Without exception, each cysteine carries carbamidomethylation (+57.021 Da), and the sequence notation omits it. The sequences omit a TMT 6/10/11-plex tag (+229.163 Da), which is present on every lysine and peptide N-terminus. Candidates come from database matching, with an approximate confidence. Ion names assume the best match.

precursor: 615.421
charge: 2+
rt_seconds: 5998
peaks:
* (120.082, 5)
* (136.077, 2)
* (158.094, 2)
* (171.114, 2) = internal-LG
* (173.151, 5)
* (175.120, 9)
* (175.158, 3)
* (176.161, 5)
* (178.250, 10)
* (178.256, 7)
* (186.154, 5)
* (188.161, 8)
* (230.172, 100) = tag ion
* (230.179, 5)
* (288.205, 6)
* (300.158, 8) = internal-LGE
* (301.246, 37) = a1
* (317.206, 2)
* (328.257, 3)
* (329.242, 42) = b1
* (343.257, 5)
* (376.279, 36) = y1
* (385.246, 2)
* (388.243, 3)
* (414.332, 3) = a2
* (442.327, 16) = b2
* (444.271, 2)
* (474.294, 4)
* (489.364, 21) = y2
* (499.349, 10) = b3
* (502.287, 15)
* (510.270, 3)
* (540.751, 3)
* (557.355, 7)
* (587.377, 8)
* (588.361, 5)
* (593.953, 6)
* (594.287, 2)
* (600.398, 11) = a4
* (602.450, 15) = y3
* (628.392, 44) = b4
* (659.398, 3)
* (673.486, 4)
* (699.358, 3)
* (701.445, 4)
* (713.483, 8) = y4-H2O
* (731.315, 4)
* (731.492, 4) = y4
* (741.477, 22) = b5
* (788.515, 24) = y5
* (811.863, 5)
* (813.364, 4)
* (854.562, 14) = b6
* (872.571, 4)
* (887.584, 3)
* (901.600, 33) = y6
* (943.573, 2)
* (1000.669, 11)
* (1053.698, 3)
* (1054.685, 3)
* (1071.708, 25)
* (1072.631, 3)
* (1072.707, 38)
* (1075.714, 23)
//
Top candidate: VLGEILK
Confidence: 0.99
PTMs: only the fixed ones | Molecular formula: C52[13C]8H106N10[15N]2O14 | Calculated mass: 1228.8161 Da | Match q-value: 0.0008 | Residues the ladder does not order: none

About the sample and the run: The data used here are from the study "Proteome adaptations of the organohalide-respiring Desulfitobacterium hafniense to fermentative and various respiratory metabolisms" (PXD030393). Species sampled: Desulfitobacterium hafniense DCB-2. Sample conditions: strain: DCB-2; material: cells; extract: OFF-Gel peptide fraction; fraction: 06. Digestion was done with trypsin. Recorded with HCD fragmentation (instrument: Orbitrap Fusion Lumos).